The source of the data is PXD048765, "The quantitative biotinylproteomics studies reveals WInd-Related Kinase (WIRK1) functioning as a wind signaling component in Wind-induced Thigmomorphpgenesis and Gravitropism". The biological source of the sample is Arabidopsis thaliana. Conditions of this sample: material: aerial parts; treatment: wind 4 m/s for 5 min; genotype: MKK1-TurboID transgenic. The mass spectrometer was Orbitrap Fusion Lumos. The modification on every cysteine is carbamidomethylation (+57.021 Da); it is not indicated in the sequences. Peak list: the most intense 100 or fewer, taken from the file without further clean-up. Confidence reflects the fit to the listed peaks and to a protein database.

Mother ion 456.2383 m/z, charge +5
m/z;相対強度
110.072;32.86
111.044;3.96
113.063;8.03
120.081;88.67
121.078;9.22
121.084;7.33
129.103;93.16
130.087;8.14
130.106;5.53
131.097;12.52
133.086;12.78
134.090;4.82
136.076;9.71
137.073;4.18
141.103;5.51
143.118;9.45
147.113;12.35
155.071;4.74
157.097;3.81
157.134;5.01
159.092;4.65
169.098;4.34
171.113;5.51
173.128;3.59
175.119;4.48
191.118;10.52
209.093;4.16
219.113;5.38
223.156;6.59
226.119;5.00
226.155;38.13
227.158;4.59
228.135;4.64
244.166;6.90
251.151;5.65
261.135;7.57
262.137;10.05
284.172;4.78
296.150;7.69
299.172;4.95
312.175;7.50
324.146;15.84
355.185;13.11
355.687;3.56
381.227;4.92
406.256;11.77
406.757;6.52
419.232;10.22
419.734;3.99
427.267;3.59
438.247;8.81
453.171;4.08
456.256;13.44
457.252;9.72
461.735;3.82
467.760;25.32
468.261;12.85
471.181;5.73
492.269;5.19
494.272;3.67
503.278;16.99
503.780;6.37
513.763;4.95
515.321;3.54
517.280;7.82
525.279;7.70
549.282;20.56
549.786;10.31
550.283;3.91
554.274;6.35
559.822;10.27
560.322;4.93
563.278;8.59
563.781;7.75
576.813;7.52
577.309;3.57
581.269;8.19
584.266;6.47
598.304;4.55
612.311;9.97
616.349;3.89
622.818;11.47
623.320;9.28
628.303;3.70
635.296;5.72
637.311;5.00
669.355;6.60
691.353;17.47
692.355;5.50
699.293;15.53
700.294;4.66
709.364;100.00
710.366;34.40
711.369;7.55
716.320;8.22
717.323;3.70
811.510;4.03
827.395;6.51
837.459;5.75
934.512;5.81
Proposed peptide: HWM[Oxidation]LDKLGGAFAPKPSSGPHK
Est. probability: 0.99
Calculated monoisotopic mass: 2276.1524 Da
Precursor mass error: +1.2 ppm
Matched intensity: 72%
Cleavages seen: 17 of 20
Order not fixed by the main ion series: H1-W2, G8-A10
Ion assignments: 709.36 y7, 129.10 y1-H2O, 120.08 Imm-F, 226.16 internal-PK, 710.37 y7+i, 110.07 Imm-H, 467.76 y9²⁺, 691.35 y7-H2O, 503.28 y10²⁺, 324.15 b2, 699.29 b5, 355.19 y7²⁺, 468.26 y9²⁺+i, 147.11 y1, 191.12 y3²⁺, 419.23 y8²⁺, 612.31 y6, 143.12 internal-LG-CO, 438.25 y4, 563.28 b10²⁺, 130.09 y1-NH3, 563.78 b10²⁺+i, 525.28 y5, 296.15 a2, 711.37 y7+2i, 576.81 y11²⁺, 312.18 y9³⁺, 121.08 Imm-F+i, 669.36 y14²⁺, 827.40 b6, 584.27 b4, 503.78 y10²⁺+i, 554.27 b10-H2O²⁺, 934.51 y9, 837.46 y8, 471.18 b3, 635.30 b5-CH4SO, 130.11 y1-H2O+i, 141.10 internal-AP-CO, 171.11 internal-LG, 692.36 y7-H2O+i, 219.11 internal-AF, 299.17 internal-LGGA, 381.23 y3, 284.17 y2, 700.29 b5+i, 159.09 Imm-W, 228.14 internal-LGG, 227.16 internal-PK+i, 169.10 internal-AP, 453.17 b3-H2O, 419.73 y8²⁺+i, 461.74 b7-H2O²⁺, 628.30 b11-NH3²⁺, 494.27 y10-H2O²⁺, 577.31 y11²⁺+i, 355.69 y7²⁺+i